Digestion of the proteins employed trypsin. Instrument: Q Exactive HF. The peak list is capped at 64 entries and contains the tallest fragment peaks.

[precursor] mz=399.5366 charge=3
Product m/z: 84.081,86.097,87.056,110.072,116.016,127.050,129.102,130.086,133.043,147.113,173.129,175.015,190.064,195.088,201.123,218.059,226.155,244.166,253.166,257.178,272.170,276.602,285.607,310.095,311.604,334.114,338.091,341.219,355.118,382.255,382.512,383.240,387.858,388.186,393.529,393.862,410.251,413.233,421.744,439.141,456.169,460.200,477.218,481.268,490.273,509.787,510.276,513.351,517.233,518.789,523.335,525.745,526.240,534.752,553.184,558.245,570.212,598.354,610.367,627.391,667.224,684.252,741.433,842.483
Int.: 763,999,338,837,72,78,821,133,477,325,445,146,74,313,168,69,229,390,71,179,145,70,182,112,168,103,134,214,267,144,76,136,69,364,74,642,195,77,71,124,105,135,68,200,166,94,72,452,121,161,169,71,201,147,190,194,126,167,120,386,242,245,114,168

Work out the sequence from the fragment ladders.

A precursor at m/z 399.5366 with charge 3+ means a neutral mass of 1195.588 Da.

From a start of water plus a proton (19.018), the y ions read from the C-terminal end:
y1 147.113: +128.095 = K
y2 244.166: +97.053 = P
y4 513.351: +269.185 = perhaps L/I + R (order unknown)
y5 627.391: +114.040 = N
y6 741.433: +114.042 = N
y7 842.483: +101.050 = T
MH+ minus the last y ion: 354.11 = a gap of unknown composition

Stepping through the b ions from the N-terminus, beginning from a proton (1.007):
b2 218.059: +217.052 = perhaps C(+57.02) + G (order unknown)
b3 355.118: +137.059 = H
b4 456.169: +101.051 = T
b5 570.212: +114.043 = N
b6 684.252: +114.040 = N

Partial sequence: [217.052 Da]HTNN[269.185 Da]PK.

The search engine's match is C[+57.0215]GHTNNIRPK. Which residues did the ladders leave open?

217.052 = C[+57.0215]G (calculated 217.052)
269.185 = IR (calculated 269.185)
Its calculated mass is 1195.588 Da, and the precursor gives 1195.588.

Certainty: 0.99
Labelled peaks: 84.081: immonium K-NH3 | 86.097: immonium L/I | 87.056: immonium N | 110.072: immonium H | 129.102: y1-H2O | 130.086: y1-NH3 | 133.043: a1 | 147.113: y1 | 190.064: a2 | 195.088: int(GH) | 218.059: b2 | 226.155: y2-H2O | 244.166: y2 | 257.178: y4 2+ | 276.602: b5-H2O 2+ | 285.607: b5 2+ | 334.114: b6-NH3 2+ | 355.118: b3 | 382.255: y3-H2O | 383.240: y3-NH3 | 393.529: prec-H2O 3+ | 393.862: prec-NH3 3+ | 413.233: y7-NH3 2+ | 421.744: y7 2+ | 456.169: b4 | 477.218: b8 2+ | 481.268: y8-H2O 2+ | 490.273: y8 2+ | 509.787: y9-H2O 2+ | 510.276: y9-NH3 2+ | 513.351: y4 | 517.233: b9-NH3 2+ | 518.789: y9 2+ | 525.745: b9 2+ | 553.184: b5-NH3 | 570.212: b5 | 610.367: y5-NH3 | 627.391: y5 | 667.224: b6-NH3 | 684.252: b6 | 741.433: y6 | 842.483: y7